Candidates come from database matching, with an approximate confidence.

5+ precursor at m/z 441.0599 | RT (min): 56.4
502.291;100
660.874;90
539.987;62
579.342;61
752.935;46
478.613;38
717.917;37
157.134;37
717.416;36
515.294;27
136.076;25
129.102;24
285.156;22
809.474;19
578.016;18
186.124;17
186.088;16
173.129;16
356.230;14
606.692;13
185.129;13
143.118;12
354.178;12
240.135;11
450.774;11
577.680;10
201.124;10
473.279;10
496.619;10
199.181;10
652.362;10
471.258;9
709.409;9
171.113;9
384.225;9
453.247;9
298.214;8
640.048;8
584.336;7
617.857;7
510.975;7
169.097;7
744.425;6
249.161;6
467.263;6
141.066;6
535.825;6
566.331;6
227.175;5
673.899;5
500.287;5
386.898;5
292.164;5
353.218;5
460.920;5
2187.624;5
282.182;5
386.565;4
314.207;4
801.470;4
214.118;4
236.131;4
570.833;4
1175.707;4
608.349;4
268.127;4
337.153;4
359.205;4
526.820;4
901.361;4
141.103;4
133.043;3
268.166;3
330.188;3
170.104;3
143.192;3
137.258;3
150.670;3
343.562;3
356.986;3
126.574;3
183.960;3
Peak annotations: 359.205 y3 +PRS, 450.774 y7^2+, 515.294 y8^2+ +E, 579.342 y9^2+ +K, 386.565 y9^3+, 660.874 y10^2+ +Y, 717.416 y11^2+ +L, 478.613 y11^3+, 752.935 y12^2+ +A, 502.291 y12^3+, 809.474 y13^2+ +L, 539.987 y13^3+, 577.680 y14^3+ +L, 606.692 y15^3+ +S, 171.113 b2 +VA, 285.156 b3 +N, 384.225 b4 +V, 471.258 b5 +S, 584.336 b6 +L, 570.833 y9-NH3^2+, 652.362 y10-NH3^2+, 744.425 y12-NH3^2+, 268.127 b3-NH3, 453.247 b5-H2O, 566.331 b6-H2O, 143.118 a2, 356.230 a4, 157.134 internal-LA-CO, 173.129 internal-SL-CO, 185.129 internal-LA, 186.088 internal-AN, 186.124 internal-NV-CO, 199.181 internal-LL-CO, 201.124 internal-SL, 214.118 internal-NV, 227.175 internal-LL, 292.164 internal-YK, 298.214 internal-LLA, 314.207 internal-SLL, 136.076 immonium Y, 386.898 y9^3+ isotope, 578.016 y14^3+ isotope, 717.917 y11^2+ isotope
Sequence: VANVSLLALYKEKKERPRS
Confidence: 99%
Alternative assignments: nothing close
Formula: C98H169N29O28
Intensity explained: 80%
Bonds covered: 12 of 18
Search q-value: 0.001
Taxon: Trichoplusia ni
Measured neutral mass: 2200.263 Da

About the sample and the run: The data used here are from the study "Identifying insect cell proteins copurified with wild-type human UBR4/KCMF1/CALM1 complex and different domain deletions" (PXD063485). Taxon: Trichoplusia ni. Sample conditions: strain: High Five cells; material: purified recombinant human UBR4/KCMF1/CALM1 complex with copurified insect proteins; extract: HisTrap affinity and size-exclusion purification. Peptides were generated by digestion with Asp-N. How were the spectra acquired? On Orbitrap Exploris 480, using HCD.